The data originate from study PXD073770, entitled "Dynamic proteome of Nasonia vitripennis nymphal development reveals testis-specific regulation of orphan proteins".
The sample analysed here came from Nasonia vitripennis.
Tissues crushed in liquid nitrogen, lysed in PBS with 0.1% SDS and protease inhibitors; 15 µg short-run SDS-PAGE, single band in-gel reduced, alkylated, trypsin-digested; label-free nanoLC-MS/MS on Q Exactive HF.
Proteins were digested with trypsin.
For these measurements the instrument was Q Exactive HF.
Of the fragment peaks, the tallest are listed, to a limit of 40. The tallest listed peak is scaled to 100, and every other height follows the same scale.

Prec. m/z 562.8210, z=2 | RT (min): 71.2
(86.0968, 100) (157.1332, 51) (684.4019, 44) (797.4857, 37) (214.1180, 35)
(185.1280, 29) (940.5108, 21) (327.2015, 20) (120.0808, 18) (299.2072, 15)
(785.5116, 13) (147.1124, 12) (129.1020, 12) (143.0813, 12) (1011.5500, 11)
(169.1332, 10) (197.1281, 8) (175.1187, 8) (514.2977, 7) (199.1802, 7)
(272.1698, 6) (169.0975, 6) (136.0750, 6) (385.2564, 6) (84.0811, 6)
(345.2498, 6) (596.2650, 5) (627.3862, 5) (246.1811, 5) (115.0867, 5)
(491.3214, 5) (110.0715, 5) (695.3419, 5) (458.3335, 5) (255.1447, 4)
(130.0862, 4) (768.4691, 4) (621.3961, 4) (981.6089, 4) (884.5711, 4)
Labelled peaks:
ion	m/z
imm. K-NH3	84.0811
imm. L/I	86.0968
imm. F	120.0808
y_1-H2O	129.1020
y_1-NH3	130.0862
imm. Y	136.0750
y_1	147.1124
a_2	157.1332
b_2	185.1280
y_2	246.1811
y_3	345.2498
y_4	458.3335
y_5	621.3961
y_6	768.4691
y_8	940.5108
y_9	1011.5500
Proposed peptides:
1. LAGDFYLVVK 0.99
Elemental formula: C55H85N11O14
Calculated monoisotopic mass: 1123.6277 Da
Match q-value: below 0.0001
Protein: Transmembrane protein 214-A (A0A7M7G2A7)
Residues: 558-567
Taxon: Nasonia vitripennis
Measured neutral mass: 1123.627 Da
Residues the ladder does not order: G3-D4
Probable second peptide in the scan: AAAIIGIEIPR, 2+, precursor 562.35. Ions: b_2 143.0813, y_1 175.1187, b_3 214.1180, y_2 272.1698, b_4 327.2015, y_3 385.2564, y_4 514.2977, y_5 627.3862, y_6 684.4019, y_7 797.4857, y_9 981.6089